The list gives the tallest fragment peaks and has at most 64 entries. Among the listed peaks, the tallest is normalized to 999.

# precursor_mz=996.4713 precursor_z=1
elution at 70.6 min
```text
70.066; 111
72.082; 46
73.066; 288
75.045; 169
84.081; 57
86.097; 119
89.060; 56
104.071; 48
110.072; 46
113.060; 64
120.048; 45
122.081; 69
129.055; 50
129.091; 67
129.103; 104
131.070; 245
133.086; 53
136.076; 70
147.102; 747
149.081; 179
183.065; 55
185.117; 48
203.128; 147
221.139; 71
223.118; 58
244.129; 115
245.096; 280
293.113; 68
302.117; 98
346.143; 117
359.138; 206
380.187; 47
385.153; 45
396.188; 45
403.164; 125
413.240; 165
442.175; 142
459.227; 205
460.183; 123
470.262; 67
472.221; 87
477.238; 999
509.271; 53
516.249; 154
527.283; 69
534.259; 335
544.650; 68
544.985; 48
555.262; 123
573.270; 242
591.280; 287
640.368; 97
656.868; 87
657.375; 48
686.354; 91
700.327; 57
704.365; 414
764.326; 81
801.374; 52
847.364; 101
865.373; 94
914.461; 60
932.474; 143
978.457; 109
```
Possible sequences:
#1 YELGGPM[Oxidation]TL (99%)
Mods: oxidation on M7
Calculated mass: 995.4634 Da
Bonds covered: 7 of 8
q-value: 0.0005
Protein: HLA class II histocompatibility antigen, DP beta 1 chain (HLA-DPB1, P04440)
Taxon: Homo sapiens
Measured neutral mass: 995.464 Da
Labelled peaks: 380.19 y3, 477.24 y4, 534.26 y5, 591.28 y6, 704.37 y7, 293.11 b2, 764.33 b7, 865.37 b8, 413.24 y4-CH4SO, 459.23 y4-H2O, 470.26 y5-CH4SO, 516.25 y5-H2O, 527.28 y6-CH4SO, 573.27 y6-H2O, 640.37 y7-CH4SO, 686.35 y7-H2O, 700.33 b7-CH4SO, 801.37 b8-CH4SO, 847.36 b8-H2O, 932.47 precursor-CH4SO, 978.46 precursor-H2O, 245.10 int. PM[Oxidation], 302.12 int. GPM[Oxidation], 346.14 int. PM[Oxidation]T, 359.14 int. GGPM[Oxidation], 403.16 int. GPM[Oxidation]T, 70.07 Imm-P, 86.10 Imm-L/I, 136.08 Imm-Y

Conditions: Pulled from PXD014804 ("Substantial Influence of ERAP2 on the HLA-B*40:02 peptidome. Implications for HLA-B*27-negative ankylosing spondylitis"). Sample organism: Homo sapiens. Experimental condition: strain: HMy2.C1R transfected with HLA-B*40:02; material: B lymphoblastoid cells; extract: HLA class I-bound peptides (W6/32 immunoaffinity, acid elution). No enzymatic digestion preceded the measurement of these peptides. Peptides were fragmented with HCD and the spectra were recorded on Q Exactive.